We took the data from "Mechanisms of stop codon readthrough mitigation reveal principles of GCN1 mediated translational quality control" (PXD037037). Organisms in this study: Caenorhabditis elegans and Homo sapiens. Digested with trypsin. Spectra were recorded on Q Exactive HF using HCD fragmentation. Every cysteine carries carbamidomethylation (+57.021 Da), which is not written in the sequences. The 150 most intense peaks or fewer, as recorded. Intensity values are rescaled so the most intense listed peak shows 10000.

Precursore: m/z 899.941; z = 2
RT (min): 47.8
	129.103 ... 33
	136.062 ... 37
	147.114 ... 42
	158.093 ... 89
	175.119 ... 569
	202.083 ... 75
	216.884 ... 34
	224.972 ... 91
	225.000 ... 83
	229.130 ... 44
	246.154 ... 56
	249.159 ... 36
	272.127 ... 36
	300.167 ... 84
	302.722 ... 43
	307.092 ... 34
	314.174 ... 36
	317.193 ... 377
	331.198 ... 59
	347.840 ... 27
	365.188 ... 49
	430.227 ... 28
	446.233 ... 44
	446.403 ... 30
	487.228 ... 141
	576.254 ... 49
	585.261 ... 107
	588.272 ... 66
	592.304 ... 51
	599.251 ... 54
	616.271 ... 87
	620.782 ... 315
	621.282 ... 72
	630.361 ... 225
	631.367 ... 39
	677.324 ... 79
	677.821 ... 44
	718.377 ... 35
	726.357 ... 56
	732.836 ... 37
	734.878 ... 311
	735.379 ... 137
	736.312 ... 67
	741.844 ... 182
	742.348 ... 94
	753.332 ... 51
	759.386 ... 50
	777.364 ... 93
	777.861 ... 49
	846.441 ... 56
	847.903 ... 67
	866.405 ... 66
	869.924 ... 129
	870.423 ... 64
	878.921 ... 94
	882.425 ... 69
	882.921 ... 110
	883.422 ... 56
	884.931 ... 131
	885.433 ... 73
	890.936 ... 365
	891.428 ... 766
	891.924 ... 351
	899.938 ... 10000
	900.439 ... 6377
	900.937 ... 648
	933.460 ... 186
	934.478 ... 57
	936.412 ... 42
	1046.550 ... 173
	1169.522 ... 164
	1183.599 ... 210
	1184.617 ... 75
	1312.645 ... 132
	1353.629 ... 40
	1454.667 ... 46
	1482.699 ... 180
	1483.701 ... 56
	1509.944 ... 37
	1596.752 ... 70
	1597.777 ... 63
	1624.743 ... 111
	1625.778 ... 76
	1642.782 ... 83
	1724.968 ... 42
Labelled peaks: 175.119 [y1 +R] | 246.154 [y2 +A] | 317.193 [y3 +A] | 446.233 [y4 +E] | 630.361 [y6 +AL] | 759.386 [y7 +E] | 846.441 [y8 +S] | 933.460 [y9 +S] | 1046.550 [y10 +L] | 1183.599 [y11 +H] | 592.304 [y11²⁺] | 1312.645 [y12 +E] | 734.878 [y13²⁺ +R] | 1597.777 [y14 +E] | 202.083 [b2 +SN] | 487.228 [b4 +ER] | 616.271 [b5 +E] | 753.332 [b6 +H] | 866.405 [b7 +L] | 1169.522 [b10 +SSE] | 585.261 [b10²⁺] | 620.782 [b11²⁺ +A] | 1353.629 [b12 +L] | 677.324 [b12²⁺] | 1482.699 [b13 +E] | 741.844 [b13²⁺] | 777.364 [b14²⁺ +A] | 1624.743 [b15 +A] | 158.093 [y1-NH3] | 229.130 [y2-NH3] | 300.167 [y3-NH3] | 726.357 [y13-NH3²⁺] | 847.903 [y15-NH3²⁺] | 599.251 [b5-NH3] | 736.312 [b6-NH3] | 936.412 [b8-NH3] | 576.254 [b10-H2O²⁺] | 732.836 [b13-H2O²⁺] | 588.272 [a5] | 1596.752 [a15] | 890.936 [precursor-H2O²⁺] | 891.428 [precursor-NH3²⁺] | 899.938 [precursor²⁺] | 621.282 [b11²⁺ iso1] | 631.367 [y6 iso1] | 677.821 [b12²⁺ iso1] | 735.379 [y13²⁺ iso1] | 742.348 [b13²⁺ iso1] | 777.861 [b14²⁺ iso1] | 891.924 [precursor-NH3²⁺ iso1] | 900.439 [precursor²⁺ iso1] | 900.937 [precursor²⁺ iso2] | 1483.701 [b13 iso1]
Sequences that fit:
- SNEREHLSSEALEAAR	99%
Modified residues: none | Formula: C72H119N25O29 | Calculated monoisotopic mass: 1797.8606 Da | Backbone bonds with an ion: 14 of 15 | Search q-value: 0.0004 | From protein: Large ribosomal subunit protein uL16 (rpl-10L, Q09533) | Location: 54-69 | Taxon: Caenorhabditis elegans | Specificity: one end was not made by the enzyme | Stretches of unproven order: S1-N2